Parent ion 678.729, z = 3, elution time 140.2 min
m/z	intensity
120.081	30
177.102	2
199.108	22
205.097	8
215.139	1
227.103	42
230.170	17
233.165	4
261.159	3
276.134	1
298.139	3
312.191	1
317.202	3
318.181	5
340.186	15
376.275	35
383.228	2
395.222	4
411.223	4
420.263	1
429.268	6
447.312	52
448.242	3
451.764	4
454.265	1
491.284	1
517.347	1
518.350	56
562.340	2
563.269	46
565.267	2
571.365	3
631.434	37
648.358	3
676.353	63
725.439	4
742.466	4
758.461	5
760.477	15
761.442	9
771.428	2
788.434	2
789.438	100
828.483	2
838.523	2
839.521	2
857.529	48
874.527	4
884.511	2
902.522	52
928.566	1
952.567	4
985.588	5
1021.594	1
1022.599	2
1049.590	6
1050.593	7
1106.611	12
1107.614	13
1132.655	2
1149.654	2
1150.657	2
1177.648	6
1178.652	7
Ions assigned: 120.081 is Imm-F, 177.102 is internal FG-CO, 199.108 is internal PE-CO, 205.097 is internal FG, 227.103 is internal PE, 230.170 is intact tag, 233.165 is internal LF-CO, 261.159 is internal LF, 276.134 is internal FGA, 298.139 is internal APE, 317.202 is b1, 318.181 is internal LFG, 340.186 is internal PEL, 376.275 is y1, 411.223 is internal APEL, 420.263 is y6-H2O(2+), 429.268 is y6(2+), 447.312 is y2, 448.242 is b2, 518.350 is y3, 563.269 is b3, 631.434 is y4, 648.358 is a4, 676.353 is b4, 742.466 is y5-H2O, 760.477 is y5, 761.442 is a5, 771.428 is b5-H2O, 789.438 is b5, 839.521 is y6-H2O, 857.529 is y6, 874.527 is a6, 884.511 is b6-H2O, 902.522 is b6, 928.566 is y7, 985.588 is y8, 1021.594 is a7, 1022.599 is a7 13C, 1049.590 is b7, 1050.593 is b7 13C, 1106.611 is b8, 1107.614 is b8 13C, 1132.655 is y9, 1149.654 is a9, 1150.657 is a9 13C, 1177.648 is b9, 1178.652 is b9 13C
Hits:
  (tmt)-SMDLLLFGAPELAAK(tmt) | 99%
Mods: a TMT 6/10/11-plex tag on the N-terminus and a TMT 6/10/11-plex tag on K15
Matched intensity: 95%
Backbone bonds with an ion: 14 of 14
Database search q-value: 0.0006
Source protein: Probable cytochrome P450 6a20 (Cyp6a20, Q9V773)
Species: Drosophila melanogaster
Observed mass: 2033.165 Da
Probable second peptide in the scan: (tmt)-ILDPGLNILVPVADK(tmt) (3+), giving 562.340 is y3, 571.365 is b3, 725.439 is b5, 758.461 is y5, 838.523 is b6, 952.567 is b7

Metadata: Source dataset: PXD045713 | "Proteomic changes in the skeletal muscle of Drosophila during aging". In terms of species, the sample is from Drosophila melanogaster. Conditions of this sample: run type: fraction series; strain: w1118; material: thorax (skeletal muscle), male; mixed conditions: age 1 week and 8 weeks; fraction: 7. Peptides were produced with trypsin as the protease. Spectra were recorded on Orbitrap Fusion using HCD fragmentation.